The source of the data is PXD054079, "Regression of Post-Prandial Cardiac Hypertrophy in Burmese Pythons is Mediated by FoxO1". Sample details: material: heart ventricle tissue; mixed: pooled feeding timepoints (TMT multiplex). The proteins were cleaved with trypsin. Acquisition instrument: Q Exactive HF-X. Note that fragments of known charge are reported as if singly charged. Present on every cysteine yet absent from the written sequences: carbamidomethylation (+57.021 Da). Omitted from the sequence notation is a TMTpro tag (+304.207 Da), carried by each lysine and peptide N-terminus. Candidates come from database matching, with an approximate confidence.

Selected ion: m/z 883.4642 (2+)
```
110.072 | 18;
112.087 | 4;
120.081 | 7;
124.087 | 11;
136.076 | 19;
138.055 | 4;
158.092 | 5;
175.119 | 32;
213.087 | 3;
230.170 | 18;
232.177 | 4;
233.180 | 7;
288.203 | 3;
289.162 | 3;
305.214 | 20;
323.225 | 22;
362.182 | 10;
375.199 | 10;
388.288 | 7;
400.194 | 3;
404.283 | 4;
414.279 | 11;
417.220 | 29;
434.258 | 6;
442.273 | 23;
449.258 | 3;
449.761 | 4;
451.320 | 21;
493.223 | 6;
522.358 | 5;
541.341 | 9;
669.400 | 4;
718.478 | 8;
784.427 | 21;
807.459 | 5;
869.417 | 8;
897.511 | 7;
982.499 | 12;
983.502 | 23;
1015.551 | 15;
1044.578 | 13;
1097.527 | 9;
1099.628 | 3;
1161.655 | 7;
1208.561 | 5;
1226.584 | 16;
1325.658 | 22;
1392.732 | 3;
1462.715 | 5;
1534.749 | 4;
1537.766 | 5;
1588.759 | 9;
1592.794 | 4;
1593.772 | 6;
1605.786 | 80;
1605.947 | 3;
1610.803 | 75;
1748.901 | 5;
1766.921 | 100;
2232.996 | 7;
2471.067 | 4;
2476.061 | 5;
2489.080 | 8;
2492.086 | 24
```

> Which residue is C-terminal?
The residue is arginine (R).

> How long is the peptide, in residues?
12 residues long.

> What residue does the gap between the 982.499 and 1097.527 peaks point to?
Gap of 115.028 observed, consistent with residue mass 115.027 for aspartate (D).

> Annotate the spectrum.
y1 +R (175.119); y3 +AE (375.199); y7 (869.417); y8 +I (982.499); y9 +D (1097.527); b1 +H (442.273); b2 +V (541.341); b3 +Q (669.400); b4 +D (784.427); b5 +I (897.511); b6 +F (1044.578); y1-17 (158.092); y10-17 (1208.561); a1 (414.279); imm(H) (110.072); imm(R-17) (112.087); imm(F) (120.081); cleaved tag (305.214)

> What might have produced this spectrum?
HVQDIFFAEAER
Probability correct: 99%
Other candidates: none

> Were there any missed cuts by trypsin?
None present.

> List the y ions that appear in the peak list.
y1, y3, y7, y8 and y9.

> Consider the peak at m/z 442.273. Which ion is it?
m/z 442.273 represents b1, namely the first residue (H), charge 1+.